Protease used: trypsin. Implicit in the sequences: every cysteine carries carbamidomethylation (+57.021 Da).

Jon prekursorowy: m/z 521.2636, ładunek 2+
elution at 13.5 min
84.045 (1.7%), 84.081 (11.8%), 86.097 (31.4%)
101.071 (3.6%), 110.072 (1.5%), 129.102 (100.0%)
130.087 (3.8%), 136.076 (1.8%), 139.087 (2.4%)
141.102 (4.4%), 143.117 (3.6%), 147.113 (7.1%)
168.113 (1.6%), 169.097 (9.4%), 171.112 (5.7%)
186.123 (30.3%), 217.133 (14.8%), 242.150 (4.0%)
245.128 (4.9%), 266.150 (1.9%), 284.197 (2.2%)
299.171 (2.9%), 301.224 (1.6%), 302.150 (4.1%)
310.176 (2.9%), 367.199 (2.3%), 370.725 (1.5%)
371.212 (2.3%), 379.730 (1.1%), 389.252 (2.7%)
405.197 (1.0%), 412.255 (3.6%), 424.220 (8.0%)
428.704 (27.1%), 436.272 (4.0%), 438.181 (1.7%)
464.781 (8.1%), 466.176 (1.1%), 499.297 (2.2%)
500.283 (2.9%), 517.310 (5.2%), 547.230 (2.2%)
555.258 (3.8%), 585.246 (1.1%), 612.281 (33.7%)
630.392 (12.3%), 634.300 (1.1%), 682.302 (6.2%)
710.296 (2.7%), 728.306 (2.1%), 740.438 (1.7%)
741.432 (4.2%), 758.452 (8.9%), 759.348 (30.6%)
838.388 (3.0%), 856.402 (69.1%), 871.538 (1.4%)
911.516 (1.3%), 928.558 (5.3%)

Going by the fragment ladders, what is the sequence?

Precursor (2+) at m/z 521.2636: neutral mass 1040.513 Da.

y ions read from the C-terminal end; the starting point is water plus a proton (19.018):
y1 147.113: +128.095 = K
y2 310.176: +163.063 = Y
y3 367.199: +57.023 = G
y4 424.220: +57.021 = G
y5 555.258: +131.038 = M
y6 612.281: +57.023 = G
y7 759.348: +147.067 = F
y8 856.402: +97.054 = P
Subtracting the last y ion from MH+: 185.12 = perhaps G + K (order unknown)

Partial sequence: [gap 185.12]PFGMGGYK.

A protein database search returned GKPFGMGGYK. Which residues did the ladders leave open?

GK weighs 185.116, for the gap of 185.12.
Calculated mass 1040.511 Da; observed 1040.513 Da.

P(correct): 0.99
Interpreted peaks: 147.11: y1, 310.18: y2, 367.20: y3, 424.22: y4, 555.26: y5, 612.28: y6, 759.35: y7, 856.40: y8, 428.70: y8^2, 186.12: b2, 129.10: y1-H2O, 130.09: y1-NH3, 168.11: b2-H2O, 169.10: b2-NH3, 266.15: b3-NH3, 217.13: int(PF-CO), 245.13: int(PF), 302.15: int(PFG), 547.23: int(PFGMGG), 84.08: immonium K-NH3, 136.08: immonium Y
Likely also present: LGLQIQNKK [z=2] - 171.11: b2, 284.20: b3, 389.25: y3, 412.26: b4, 517.31: y4, 630.39: y5, 758.45: y6, 871.54: y7, 928.56: y8